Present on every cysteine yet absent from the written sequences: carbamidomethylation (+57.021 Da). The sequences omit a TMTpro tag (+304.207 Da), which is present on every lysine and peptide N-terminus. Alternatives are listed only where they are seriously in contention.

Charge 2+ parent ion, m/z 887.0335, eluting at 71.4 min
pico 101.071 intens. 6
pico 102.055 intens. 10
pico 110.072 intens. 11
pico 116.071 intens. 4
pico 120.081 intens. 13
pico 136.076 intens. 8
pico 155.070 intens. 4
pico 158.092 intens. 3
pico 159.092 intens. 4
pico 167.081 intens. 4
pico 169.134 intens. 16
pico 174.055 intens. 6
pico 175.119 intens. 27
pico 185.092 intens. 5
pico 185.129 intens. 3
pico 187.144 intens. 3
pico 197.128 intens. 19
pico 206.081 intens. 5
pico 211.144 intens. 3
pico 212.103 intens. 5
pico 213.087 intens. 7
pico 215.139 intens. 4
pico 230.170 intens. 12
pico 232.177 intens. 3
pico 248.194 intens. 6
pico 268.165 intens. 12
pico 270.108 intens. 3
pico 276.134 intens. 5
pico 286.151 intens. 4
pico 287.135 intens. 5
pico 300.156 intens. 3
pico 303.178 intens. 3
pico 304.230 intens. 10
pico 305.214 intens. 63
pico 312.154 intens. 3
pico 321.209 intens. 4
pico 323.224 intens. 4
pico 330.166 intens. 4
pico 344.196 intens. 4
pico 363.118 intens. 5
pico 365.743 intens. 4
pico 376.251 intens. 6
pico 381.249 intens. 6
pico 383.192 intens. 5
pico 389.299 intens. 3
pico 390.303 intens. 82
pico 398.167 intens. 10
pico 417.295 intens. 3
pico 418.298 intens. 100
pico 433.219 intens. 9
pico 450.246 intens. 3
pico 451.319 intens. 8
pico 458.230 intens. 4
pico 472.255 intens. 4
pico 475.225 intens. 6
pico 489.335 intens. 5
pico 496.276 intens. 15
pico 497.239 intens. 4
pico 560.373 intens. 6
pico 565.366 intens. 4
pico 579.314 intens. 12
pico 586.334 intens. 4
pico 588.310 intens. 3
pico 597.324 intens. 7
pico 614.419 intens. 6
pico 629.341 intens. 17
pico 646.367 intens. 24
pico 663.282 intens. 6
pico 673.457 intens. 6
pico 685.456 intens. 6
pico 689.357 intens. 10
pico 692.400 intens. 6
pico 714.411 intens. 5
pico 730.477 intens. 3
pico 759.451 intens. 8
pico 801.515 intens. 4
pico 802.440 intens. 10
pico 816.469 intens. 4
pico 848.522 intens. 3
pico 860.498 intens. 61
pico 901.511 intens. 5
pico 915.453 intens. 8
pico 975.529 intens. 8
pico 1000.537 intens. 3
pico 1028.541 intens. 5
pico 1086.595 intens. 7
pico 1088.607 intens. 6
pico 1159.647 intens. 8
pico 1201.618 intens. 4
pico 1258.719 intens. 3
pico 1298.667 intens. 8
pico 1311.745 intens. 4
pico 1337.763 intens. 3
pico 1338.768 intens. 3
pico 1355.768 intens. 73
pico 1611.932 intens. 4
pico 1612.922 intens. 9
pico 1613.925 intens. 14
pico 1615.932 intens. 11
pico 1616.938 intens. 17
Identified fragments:
175.119: y1 +R
303.178: y2 +Q
450.246: y3 +F
646.367: y5 +PV
759.451: y6 +I
860.498: y7 +T
975.529: y8 +D
1088.607: y9 +L
1159.647: y10 +A
1258.719: y11 +V
1355.768: y12 +P
418.298: b1 +I
614.419: b3 +PV
685.456: b4 +A
158.092: y1-NH3
286.151: y2-NH3
433.219: y3-NH3
629.341: y5-NH3
1337.763: y12-H2O
390.303: a1
169.134: int PV-CO
185.129: int AL
187.144: int TI-CO
197.128: int PV
211.144: int IP
215.139: int TI
268.165: int PVA
276.134: int FQ
300.156: int ALD
312.154: int LDT-H2O
330.166: int LDT
344.196: int PVF
381.249: int PVAL
472.255: int PVFQ
496.276: int PVALD
597.324: int PVALDT
101.071: immonium Q
120.081: immonium F
305.214: cleaved tag
1338.768: y12-H2O M+1
Likeliest peptide: IPVALDTIPVFQR (0.99)
Mods: only the fixed ones
Chemical formula: C77[13C]7H138N18[15N]2O21
Monoisotopic mass: 1772.0521 Da
Mass error: +0.2 ppm
Share of listed intensity explained: 64%
Cleavages seen: 11 of 12
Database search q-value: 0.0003
From protein: Neutral alpha-glucosidase C (GANC, Q8TET4)
Protein positions: 762-774
Taxon: Homo sapiens
Stretches of unproven order: P9-V10

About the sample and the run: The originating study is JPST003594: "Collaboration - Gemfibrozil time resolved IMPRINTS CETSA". This one is from Homo sapiens. PC3 cells treated with gemfibrozil or DMSO, heat-challenged at several temperatures, soluble proteins digested, TMT16 labelled and pooled per temperature, fractionated offline, analysed on a Q Exactive. Sample conditions: strain: PC3; fraction: 18. enzyme=trypsin. MS instrument: Q Exactive | fragmentation: HCD.